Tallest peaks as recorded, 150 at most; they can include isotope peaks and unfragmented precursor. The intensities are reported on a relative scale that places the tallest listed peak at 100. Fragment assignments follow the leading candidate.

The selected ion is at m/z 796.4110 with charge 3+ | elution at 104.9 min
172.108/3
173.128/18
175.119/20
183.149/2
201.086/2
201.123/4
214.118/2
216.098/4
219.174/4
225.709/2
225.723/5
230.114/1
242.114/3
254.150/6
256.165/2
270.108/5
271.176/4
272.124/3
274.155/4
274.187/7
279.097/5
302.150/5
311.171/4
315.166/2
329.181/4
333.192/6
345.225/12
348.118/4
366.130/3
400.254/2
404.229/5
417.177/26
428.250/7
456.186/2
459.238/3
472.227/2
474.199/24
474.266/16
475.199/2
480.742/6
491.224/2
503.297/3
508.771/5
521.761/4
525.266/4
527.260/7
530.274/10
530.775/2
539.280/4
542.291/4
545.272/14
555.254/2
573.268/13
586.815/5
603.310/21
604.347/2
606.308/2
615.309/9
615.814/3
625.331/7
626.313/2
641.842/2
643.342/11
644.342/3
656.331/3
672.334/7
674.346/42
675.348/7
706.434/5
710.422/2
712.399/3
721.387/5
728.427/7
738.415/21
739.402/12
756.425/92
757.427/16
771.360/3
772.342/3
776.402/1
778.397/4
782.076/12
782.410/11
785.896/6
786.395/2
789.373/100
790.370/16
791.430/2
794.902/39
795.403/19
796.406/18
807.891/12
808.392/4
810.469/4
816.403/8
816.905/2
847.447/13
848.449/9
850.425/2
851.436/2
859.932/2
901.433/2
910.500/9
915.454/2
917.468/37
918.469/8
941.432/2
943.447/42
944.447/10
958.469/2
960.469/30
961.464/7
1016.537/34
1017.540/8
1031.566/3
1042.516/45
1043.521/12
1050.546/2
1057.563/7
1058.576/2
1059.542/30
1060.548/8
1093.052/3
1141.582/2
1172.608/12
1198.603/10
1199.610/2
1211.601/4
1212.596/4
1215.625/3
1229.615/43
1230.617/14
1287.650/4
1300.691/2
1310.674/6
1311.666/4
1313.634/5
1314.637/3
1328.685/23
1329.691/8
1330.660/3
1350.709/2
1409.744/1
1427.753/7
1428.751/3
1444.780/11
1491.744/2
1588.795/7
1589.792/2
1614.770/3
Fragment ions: 175.119 y1, 201.086 int AE, 214.118 int VN, 216.098 int NT, 256.165 int GVV, 271.176 int VK(carb), 272.124 int DGV, 274.187 y2, 302.150 int PGF, 311.171 b3-H2O, 315.166 int VNT, 329.181 b3, 345.225 y3, 400.254 a4, 417.177 int PGFD, 428.250 b4, 472.227 y8-NH3^2, 474.199 int PGFDG, 474.266 y4, 475.199 int PGFDG 13C, 480.742 y8^2, 521.761 y9-NH3^2, 525.266 b5-NH3, 530.274 y9^2, 530.775 y9^2 13C, 542.291 b5, 573.268 int PGFDGV, 603.310 y5, 606.308 b12-H2O^2, 615.309 b12^2, 615.814 b12^2 13C, 625.331 b6-H2O, 626.313 b6-NH3, 643.342 b6, 644.342 b6 13C, 656.331 y6-H2O, 674.346 y6, 675.348 y6 13C, 728.427 a7, 738.415 b7-H2O, 739.402 b7-NH3, 756.425 b7, 757.427 b7 13C, 771.360 y7-H2O, 772.342 y7-NH3, 789.373 y7, 790.370 y7 13C, 796.406 prec^3, 807.891 y15-NH3^2, 808.392 y15-NH3^2 13C, 816.403 y15^2, 816.905 y15^2 13C, 910.500 b9, 943.447 y8-NH3, 944.447 y8-NH3 13C, 960.469 y8, 961.464 y8 13C, 1042.516 y9-NH3, 1043.521 y9-NH3 13C, 1057.563 b10, 1058.576 b10 13C, 1059.542 y9, 1060.548 y9 13C, 1141.582 y10-NH3, 1198.603 y11-NH3, 1199.610 y11-NH3 13C, 1211.601 b12-H2O, 1212.596 b12-H2O 13C, 1215.625 y11, 1229.615 b12, 1230.617 b12 13C, 1300.691 a13, 1310.674 b13-H2O, 1311.666 b13-H2O 13C, 1313.634 y12-NH3, 1314.637 y12-NH3 13C, 1328.685 b13, 1329.691 b13 13C, 1330.660 y12, 1409.744 b14-H2O, 1427.753 b14, 1428.751 b14 13C, 1614.770 y15-NH3
Plausible peptides:
- KAEVNTIPGFDGVVK(carb)DAEEAVR - 90%
Modified residues: carbamylation on K15 | Formula: C103H167N29O36 | Monoisotopic mass: 2386.2129 Da | Protein match: Propionyl-CoA carboxylase alpha chain, mitochondrial (PCCA, P05165) | Position in protein: 186-207 | Organism: Homo sapiens | Measured neutral mass: 2386.211 Da | Order not fixed by the main ion series: K1-E3, P8-G9

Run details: organism=Homo sapiens. Digestion enzyme: trypsin. Recorded with HCD fragmentation (instrument: Q Exactive HF).